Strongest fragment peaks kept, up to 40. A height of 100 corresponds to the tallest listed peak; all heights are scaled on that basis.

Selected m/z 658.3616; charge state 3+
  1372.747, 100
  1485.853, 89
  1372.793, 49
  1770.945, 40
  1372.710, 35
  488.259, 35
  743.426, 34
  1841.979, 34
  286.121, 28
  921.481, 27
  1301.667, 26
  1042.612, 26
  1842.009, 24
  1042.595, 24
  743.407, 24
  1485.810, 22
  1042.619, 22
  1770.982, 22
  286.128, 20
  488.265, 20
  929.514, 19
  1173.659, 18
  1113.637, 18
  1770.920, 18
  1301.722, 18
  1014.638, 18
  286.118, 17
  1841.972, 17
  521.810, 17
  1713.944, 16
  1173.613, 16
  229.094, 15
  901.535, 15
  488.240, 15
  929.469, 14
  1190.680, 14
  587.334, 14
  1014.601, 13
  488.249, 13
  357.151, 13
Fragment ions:
488.249	y5
929.514	b8
1042.595	b9
521.810	b9++
1173.613	b10
587.334	b10++
1301.667	b11
1372.710	b12
1485.810	b13
743.407	b13++
1713.944	b15
1770.920	b16
1841.972	b17
921.481	b17++
1014.601	a9
286.121	int(PMG)
Hits:
1) KMRMATPLLMQALPMGAL 0.99
Mods: none | Intensity explained: 32% | Cleavages seen: 9 of 17 | From protein: HLA class II histocompatibility antigen gamma chain (CD74, P04233) | Residues: 106-123 | Organism: Homo sapiens | Residues the ladder does not order: K1-L8, P14-M15

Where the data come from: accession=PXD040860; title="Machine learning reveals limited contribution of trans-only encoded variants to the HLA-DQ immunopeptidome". The biological source of the sample is Homo sapiens. Sample details: run type: fraction series; strain: IHW09023; material: HLA-homozygous B lymphoblastoid cells; medium: RPMI with 15% fetal bovine serum and sodium pyruvate; extract: HLA-DQ-bound peptides (SPVL3 antibody affinity eluate); fraction: RP-HPLC fraction 27. The samples were not digested with a protease. The instrument used was TripleTOF 5600.